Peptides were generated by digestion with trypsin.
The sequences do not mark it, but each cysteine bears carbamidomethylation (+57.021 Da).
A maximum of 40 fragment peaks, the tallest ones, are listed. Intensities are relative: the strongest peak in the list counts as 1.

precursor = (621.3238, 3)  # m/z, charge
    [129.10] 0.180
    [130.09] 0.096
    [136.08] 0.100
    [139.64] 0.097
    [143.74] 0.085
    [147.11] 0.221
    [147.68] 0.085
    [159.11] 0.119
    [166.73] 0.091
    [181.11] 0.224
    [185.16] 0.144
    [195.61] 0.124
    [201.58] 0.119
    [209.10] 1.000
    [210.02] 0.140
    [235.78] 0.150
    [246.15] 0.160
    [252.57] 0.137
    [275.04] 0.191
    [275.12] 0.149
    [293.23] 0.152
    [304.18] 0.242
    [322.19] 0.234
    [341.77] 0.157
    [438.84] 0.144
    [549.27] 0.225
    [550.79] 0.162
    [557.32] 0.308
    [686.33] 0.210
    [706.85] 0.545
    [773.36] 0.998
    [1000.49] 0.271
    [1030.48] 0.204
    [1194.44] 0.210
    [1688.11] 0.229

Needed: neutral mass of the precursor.
The neutral mass is 1860.950 Da, from (m/z − 1.00728) × 3.

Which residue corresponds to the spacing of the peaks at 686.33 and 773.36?
The step is 87.03; serine (S) has residue mass 87.03 and matches it.

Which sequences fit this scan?
1. HALKPSEVNISHECLK (secure)

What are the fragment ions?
[(129.10, "y1-H2O"), (130.09, "y1-NH3"), (147.11, "y1"), (181.11, "a2"), (209.10, "b2"), (304.18, "b3-H2O"), (322.19, "b3"), (549.27, "y4"), (686.33, "y5"), (706.85, "y12++"), (773.36, "y6"), (1000.49, "y8")]

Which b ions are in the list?
b2 and b3.

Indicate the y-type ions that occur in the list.
y1, y4, y5, y6, y8 and y12.

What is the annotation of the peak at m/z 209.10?
The peak at m/z 209.10 comes from b2, that is, the first 2 residues (HA), charge 1+.

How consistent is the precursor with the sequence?
Error -1.1 ppm vs. calculated m/z 621.3245.